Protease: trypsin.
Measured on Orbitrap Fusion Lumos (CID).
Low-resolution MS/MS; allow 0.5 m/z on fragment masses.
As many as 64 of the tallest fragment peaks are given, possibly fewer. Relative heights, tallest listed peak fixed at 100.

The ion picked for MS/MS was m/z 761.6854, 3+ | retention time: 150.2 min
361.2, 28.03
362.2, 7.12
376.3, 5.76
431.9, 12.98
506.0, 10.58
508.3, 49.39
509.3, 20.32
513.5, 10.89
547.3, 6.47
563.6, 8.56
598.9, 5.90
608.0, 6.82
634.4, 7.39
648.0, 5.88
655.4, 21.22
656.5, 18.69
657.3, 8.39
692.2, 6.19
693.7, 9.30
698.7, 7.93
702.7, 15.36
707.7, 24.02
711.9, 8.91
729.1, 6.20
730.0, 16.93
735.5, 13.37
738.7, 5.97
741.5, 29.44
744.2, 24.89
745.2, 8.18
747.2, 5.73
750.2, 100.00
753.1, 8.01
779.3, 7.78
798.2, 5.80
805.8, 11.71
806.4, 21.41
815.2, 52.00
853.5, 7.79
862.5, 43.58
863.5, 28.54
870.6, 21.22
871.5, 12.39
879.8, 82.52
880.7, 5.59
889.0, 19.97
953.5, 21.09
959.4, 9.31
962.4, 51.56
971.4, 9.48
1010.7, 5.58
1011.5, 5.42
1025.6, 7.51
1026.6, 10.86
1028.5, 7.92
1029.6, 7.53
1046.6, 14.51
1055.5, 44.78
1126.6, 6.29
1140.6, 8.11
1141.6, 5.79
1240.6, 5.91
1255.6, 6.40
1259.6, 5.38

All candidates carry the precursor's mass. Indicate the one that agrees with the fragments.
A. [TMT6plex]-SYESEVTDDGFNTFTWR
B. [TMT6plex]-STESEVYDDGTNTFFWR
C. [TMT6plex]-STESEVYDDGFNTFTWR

Best fit: B
Matched b and y ions per candidate: 7 for A, 12 for B and 9 for C.

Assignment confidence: 99%
Peak labels: 361.2 = y2 | 362.2 = y2 isotope | 431.9 = b6++ | 508.3 = y3 | 509.3 = y3 isotope | 513.5 = b7++ | 547.3 = b3 | 634.4 = b4 | 655.4 = y4 | 707.7 = b11++ | 805.8 = b13-H2O++ | 815.2 = b13++ | 862.5 = b6 | 863.5 = b6 isotope | 870.6 = y6 | 871.5 = y6 isotope | 962.4 = b15++ | 971.4 = y7 | 1025.6 = b7 | 1028.5 = y8 | 1126.6 = y9-NH3 | 1140.6 = b8 | 1141.6 = b8 isotope | 1240.6 = y10-H2O | 1255.6 = b9